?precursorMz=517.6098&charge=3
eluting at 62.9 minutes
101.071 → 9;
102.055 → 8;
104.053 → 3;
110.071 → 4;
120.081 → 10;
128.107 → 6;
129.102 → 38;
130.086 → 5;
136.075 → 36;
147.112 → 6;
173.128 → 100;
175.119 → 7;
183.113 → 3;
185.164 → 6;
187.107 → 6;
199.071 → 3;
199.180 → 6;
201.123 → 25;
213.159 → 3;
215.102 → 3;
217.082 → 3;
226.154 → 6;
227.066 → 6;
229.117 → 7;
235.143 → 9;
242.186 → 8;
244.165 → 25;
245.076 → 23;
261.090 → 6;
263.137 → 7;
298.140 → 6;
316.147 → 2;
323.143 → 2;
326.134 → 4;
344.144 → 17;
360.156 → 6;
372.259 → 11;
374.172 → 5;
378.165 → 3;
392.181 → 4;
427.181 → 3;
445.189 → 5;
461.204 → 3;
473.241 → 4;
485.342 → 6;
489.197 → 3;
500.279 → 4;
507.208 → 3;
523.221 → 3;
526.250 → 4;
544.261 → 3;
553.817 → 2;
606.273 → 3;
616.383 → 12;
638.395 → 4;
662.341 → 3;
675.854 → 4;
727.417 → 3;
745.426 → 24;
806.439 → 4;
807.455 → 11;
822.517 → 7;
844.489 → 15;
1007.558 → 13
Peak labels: 147.112 [y1], 244.165 [y2], 372.259 [y3], 485.342 [y4], 616.383 [y5], 745.426 [y6], 844.489 [y7], 1007.558 [y8], 553.817 [y9++], 675.854 [y11++], 201.123 [b2], 445.189 [b4], 544.261 [b5], 129.102 [y1-H2O], 130.086 [y1-NH3], 226.154 [y2-H2O], 727.417 [y6-H2O], 183.113 [b2-H2O], 427.181 [b4-H2O], 526.250 [b5-H2O], 173.128 [a2], 187.107 [int. DV-CO], 215.102 [int. DV], 217.082 [int. ED-CO], 227.066 [int. ED-H2O], 229.117 [int. VE], 235.143 [int. VY-CO], 242.186 [int. LK], 245.076 [int. ED], 261.090 [int. EM], 263.137 [int. VY], 326.134 [int. VED-H2O], 344.144 [int. VED], 360.156 [int. VEM], 374.172 [int. EML], 378.165 [int. DVY], 392.181 [int. YVE], 473.241 [int. VEML], 507.208 [int. EDVY], 523.221 [int. YVEM], 102.055 [E immonium], 104.053 [M immonium], 136.075 [Y immonium]
Best hit: TVEDVYVEMLKPK
P(correct): 0.99
Mods: none
Elemental formula: C70H115N15O22S
Theoretical neutral mass: 1549.8062 Da
Intensity explained: 82%
Bonds covered: 10 of 12
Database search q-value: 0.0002
Protein match: Disks large homolog 5 (Dlg5, E9Q9R9)
Taxon: Mus musculus
Observed mass: 1549.808 Da
Stretches of unproven order: T1-V2, E3-D4

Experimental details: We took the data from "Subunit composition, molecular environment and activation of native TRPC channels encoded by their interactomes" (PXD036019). Species listed for the study: Mus musculus and Rattus norvegicus. Experimental condition: material: brain plasma membrane-enriched fraction; genotype: TRPC1 knockout; treatment: affinity purification with anti-TRPC1 antibodies (1A+1B); extract: solubilised in ComplexioLyte CL-91. The digestion used trypsin.